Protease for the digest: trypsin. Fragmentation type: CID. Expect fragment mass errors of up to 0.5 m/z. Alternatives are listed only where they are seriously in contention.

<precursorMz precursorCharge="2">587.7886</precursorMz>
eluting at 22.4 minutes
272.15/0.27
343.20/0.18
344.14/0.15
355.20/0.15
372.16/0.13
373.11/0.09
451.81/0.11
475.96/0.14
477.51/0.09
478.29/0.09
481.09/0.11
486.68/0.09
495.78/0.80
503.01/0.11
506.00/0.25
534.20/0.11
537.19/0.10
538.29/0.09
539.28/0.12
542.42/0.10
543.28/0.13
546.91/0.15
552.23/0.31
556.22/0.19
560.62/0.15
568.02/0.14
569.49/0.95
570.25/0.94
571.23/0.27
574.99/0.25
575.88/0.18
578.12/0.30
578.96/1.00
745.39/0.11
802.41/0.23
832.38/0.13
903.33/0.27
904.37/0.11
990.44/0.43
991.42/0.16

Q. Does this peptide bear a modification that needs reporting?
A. No.

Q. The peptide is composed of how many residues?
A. Its length is 12 residues.

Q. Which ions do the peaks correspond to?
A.
343.20	y3
745.39	y7
802.41	y8
990.44	y10
495.78	y10++
552.23	y11++
832.38	b9
355.20	b4-H2O
272.15	b3 or y2
903.33	y9 or b10
578.96	precursor-H2O++
991.42	y10 iso1

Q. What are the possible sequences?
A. AISTGDDATAPR (0.99)